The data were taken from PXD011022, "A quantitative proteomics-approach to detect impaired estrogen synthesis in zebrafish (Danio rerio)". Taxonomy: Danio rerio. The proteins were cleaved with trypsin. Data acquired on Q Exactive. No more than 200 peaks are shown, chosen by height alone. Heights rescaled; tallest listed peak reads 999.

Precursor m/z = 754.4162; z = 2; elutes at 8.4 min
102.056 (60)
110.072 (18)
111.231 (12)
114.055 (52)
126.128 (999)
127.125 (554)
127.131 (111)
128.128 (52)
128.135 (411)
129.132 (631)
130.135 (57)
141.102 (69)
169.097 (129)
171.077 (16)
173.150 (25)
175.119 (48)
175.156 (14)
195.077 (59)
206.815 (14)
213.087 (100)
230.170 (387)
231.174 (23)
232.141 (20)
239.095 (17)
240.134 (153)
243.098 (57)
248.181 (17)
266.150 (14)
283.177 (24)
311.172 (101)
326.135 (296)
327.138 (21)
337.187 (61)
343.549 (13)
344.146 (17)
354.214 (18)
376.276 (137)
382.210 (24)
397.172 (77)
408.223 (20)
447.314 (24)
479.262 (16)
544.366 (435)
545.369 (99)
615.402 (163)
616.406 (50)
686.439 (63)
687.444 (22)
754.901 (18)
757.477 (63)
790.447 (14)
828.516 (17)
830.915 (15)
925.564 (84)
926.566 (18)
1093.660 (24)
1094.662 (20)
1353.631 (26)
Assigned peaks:
- y1, 376.276
- y2, 447.314
- y3, 544.366
- y4, 615.402
- y5, 686.439
- y6, 757.477
- y7, 828.516
- y8, 925.564
- y10, 1093.660
- b1, 114.055
- b2, 243.098
- b3, 344.146
- b3-H2O, 326.135
- b4-H2O, 397.172
- internal AP-CO, 141.102
- internal AP, 169.097
- internal APA, 240.134
- internal PAP, 266.150
- internal APAA, 311.172
- internal APAP, 337.187
- internal PAAAA, 382.210
- internal PAPAA, 408.223
- internal PAPAAA, 479.262
- imm. E, 102.056
- cleaved tag, 230.170
- tag reporter, 126.128
- tag reporter, 127.125
- tag reporter, 127.131
- tag reporter, 128.128
- tag reporter, 128.135
- tag reporter, 129.132
- tag reporter, 130.135
- cleaved tag iso1, 231.174
- b3-H2O iso1, 327.138
- y3 iso1, 545.369
- y4 iso1, 616.406
- y5 iso1, 687.444
- y8 iso1, 926.566
- y10 iso1, 1094.662
Suggested sequence: [Acetyl]-AETAPAPAAAAPAK[TMT6plex] - 99%
Calculated monoisotopic mass: 1506.8245 Da
Intensity explained: 92%
Backbone bonds with an ion: 12 of 13
Observed mass: 1506.818 Da
Residues whose order the peaks leave open: P5-A6